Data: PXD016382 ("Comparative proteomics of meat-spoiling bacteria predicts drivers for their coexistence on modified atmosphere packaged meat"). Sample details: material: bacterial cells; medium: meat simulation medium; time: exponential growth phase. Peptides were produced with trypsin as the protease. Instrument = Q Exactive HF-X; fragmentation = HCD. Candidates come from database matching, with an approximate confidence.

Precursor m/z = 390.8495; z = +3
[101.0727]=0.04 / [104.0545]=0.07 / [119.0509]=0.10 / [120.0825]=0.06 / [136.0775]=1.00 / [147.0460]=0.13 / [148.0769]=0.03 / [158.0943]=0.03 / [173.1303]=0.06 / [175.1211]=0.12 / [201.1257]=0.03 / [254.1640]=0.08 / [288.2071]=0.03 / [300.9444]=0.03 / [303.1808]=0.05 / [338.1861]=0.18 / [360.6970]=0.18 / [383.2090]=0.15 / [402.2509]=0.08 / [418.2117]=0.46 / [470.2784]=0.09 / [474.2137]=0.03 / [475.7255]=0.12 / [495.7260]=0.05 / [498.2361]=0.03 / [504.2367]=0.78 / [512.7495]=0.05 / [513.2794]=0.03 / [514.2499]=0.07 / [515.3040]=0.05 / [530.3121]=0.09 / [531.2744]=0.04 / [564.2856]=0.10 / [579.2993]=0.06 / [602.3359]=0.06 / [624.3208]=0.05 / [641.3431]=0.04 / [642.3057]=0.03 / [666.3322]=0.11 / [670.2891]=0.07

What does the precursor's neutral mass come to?
That works out to 1169.527 Da: (m/z − 1.00728) × 3.

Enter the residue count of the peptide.
Residue count: 9.

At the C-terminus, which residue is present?
The residue is arginine (R).

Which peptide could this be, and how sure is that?
YGN(+0.98)DRPEYR
Confidence: 99%
Competing matches: none in contention

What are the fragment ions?
* 175.1211 = y1
* 338.1861 = y2
* 564.2856 = y4
* 360.6970 = y5 2+
* 418.2117 = y6 2+
* 475.7255 = y7 2+
* 504.2367 = y8 2+
* 158.0943 = y1-NH3
* 495.7260 = y8-NH3 2+
* 254.1640 = internal RP
* 383.2090 = internal RPE
* 498.2361 = internal DRPE
* 136.0775 = immonium Y

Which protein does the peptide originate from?
Alpha-glucosidase (KII88_07555, A0AB35G0W7, Leuconostoc gelidum), residues 343 to 351.

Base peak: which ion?
The identity of the m/z 136.0775 peak is immonium Y: the immonium ion of tyrosine.

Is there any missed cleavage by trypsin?
No missed cleavages.

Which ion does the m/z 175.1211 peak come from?
Ion: y1. m/z: 175.1211. Corresponds to the last residue (R), charge 1+.